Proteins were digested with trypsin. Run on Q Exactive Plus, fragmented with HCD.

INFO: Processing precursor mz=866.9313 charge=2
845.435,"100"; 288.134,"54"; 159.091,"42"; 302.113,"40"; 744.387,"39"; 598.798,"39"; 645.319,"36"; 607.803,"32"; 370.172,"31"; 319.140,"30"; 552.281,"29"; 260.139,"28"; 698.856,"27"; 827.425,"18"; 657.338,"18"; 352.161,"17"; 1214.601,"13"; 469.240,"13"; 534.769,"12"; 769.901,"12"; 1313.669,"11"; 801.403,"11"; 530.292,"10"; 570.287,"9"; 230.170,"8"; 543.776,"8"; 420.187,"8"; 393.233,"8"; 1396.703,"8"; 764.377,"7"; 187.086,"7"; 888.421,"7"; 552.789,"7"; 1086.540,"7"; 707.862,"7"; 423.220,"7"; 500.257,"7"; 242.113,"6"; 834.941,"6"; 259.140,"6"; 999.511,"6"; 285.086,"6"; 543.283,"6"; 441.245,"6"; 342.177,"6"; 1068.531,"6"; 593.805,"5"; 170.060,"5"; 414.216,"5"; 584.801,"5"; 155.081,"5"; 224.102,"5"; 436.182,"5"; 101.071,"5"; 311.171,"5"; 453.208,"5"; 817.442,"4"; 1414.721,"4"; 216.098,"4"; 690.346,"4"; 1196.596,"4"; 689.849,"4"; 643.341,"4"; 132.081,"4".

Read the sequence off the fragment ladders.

The precursor ion at m/z 866.9313 carries charge 2+, so its neutral mass is 1731.848 Da.

y-ion ladder, read starting at the C-terminus, from H2O plus a proton (19.018):
y2 319.140: +300.122 = a gap, perhaps H + Y, or N + W
y3 420.187: +101.047 = T
y? 888.421: +468.234 = residues not identified by this step
The last y ion falls 844.43 short of MH+, which corresponds to residues not identified by this step

b ladder as read from the N-terminus, with a proton (1.007) as the base:
b1 393.233: +392.226 = Y with the terminal +229.16
b2 530.292: +137.059 = H
b3 645.319: +115.027 = D
b4 744.387: +99.068 = V
b5 845.435: +101.048 = T
b7 999.511: +154.076 = a gap, perhaps G + P
b8 1086.540: +87.029 = S
b9 1214.601: +128.061 = Q
b10 1313.669: +99.068 = V
b11 1414.721: +101.052 = T
Gap from the last b ion to MH+ - H2O: 300.12 = a gap, perhaps H + Y, or N + W

Together the steps give [+229.1629]-YHDVT[154.076]SQVT[300.122], with each open stretch written as its mass.

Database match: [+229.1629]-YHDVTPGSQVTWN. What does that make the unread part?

154.076 Da is PG, whose residues add up to 154.074.
300.122 Da is WN, whose residues add up to 300.122.
The whole peptide comes to 1731.842 Da, against 1731.848 measured.

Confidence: very strong, 99%
Peak annotations: 845.435: b5 | 288.134: internal-TW | 159.091: W immonium | 302.113: y2-NH3 | 744.387: b4 | 598.798: b9-H2O²⁺ | 645.319: b3 | 607.803: b9²⁺ | 370.172: internal-PGSQ | 319.140: y2 | 260.139: internal-TW-CO | 698.856: b11-H2O²⁺ | 827.425: b5-H2O | 657.338: b10²⁺ | 352.161: internal-HDV | 1214.601: b9 | 469.240: internal-PGSQV | 534.769: b8-H2O²⁺ | 1313.669: b10 | 530.292: b2 | 570.287: internal-PGSQVT | 230.170: whole tag | 543.776: b8²⁺ | 420.187: y3 | 393.233: b1 | 1396.703: b11-H2O | 888.421: y8 | 1086.540: b8 | 707.862: b11²⁺ | 500.257: b7²⁺ | 242.113: internal-PGS | 999.511: b7 | 1068.531: b8-H2O | 155.081: internal-PG | 224.102: internal-PGS-H2O | 101.071: Q immonium | 453.208: internal-HDVT | 817.442: a5 | 1414.721: b11 | 216.098: internal-SQ | 1196.596: b9-H2O